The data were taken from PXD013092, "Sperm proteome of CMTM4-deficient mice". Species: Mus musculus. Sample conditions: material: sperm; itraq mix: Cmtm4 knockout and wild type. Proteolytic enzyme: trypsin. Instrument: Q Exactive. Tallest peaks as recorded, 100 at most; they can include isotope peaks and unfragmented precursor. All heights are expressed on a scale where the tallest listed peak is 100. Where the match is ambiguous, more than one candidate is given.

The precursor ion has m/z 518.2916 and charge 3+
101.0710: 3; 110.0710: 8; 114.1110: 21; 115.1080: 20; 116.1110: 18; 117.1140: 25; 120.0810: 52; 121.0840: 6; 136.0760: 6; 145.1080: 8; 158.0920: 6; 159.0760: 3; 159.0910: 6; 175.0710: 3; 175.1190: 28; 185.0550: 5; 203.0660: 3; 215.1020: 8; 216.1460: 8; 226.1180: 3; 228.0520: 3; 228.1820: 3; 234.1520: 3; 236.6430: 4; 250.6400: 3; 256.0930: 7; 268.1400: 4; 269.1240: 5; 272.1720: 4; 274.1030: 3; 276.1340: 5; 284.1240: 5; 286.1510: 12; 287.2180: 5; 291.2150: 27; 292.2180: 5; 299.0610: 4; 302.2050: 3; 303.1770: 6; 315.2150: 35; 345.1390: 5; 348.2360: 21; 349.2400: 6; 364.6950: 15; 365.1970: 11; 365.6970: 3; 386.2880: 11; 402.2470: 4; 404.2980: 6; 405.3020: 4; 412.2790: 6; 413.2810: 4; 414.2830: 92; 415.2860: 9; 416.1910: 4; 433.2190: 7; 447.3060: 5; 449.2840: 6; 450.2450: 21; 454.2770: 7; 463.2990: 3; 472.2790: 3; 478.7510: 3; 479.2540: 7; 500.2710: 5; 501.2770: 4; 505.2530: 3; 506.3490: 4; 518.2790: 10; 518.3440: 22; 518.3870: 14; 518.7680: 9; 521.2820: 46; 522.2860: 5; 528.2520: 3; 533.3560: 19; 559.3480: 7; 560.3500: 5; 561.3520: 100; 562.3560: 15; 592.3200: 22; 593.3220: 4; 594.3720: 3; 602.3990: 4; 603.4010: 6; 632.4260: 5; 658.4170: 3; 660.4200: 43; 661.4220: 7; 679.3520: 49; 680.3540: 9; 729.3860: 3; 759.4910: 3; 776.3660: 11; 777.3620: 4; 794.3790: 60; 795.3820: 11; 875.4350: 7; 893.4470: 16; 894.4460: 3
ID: [+144.1021]-AVVFVVDSAAFQR (high, 99%)
Elemental formula: C69[13C]3H113N18[15N]O19
Protein match: Signal recognition particle receptor subunit beta (Srprb, P47758)
Protein positions: 136-148
Organism: Mus musculus
Order not shown by the fragments: none
Fragment annotation:
mz,ion
561.35,b4
414.28,b3
794.38,y7
120.08,imm F
679.35,y6
521.28,y4
660.42,b5
315.22,b2
175.12,y1
117.11,tag reporter
592.32,y5
450.25,y3
114.11,tag reporter
115.11,tag reporter
533.36,a4
116.11,tag reporter
893.45,y8
562.36,b4 M+1
286.15,y2-NH3
386.29,a3
795.38,y7 M+1
776.37,y7-H2O
415.29,b3 M+1
680.35,y6 M+1
216.15,b1
145.11,tag ion
215.10,int(VD)
661.42,b5 M+1
433.22,y3-NH3
875.44,y8-H2O
256.09,int(DSA-H2O)
303.18,y2
121.08,imm F M+1
158.09,y1-NH3
522.29,y4 M+1
185.06,int(DS-H2O)
276.13,int(FQ)
345.14,int(DSAA)
632.43,a5
287.22,a2
593.32,y5 M+1
274.10,int(DSA)
175.07,int(DS-CO)
894.45,y8 M+1
101.07,imm Q
159.08,int(SA)
203.07,int(DS)
759.49,b6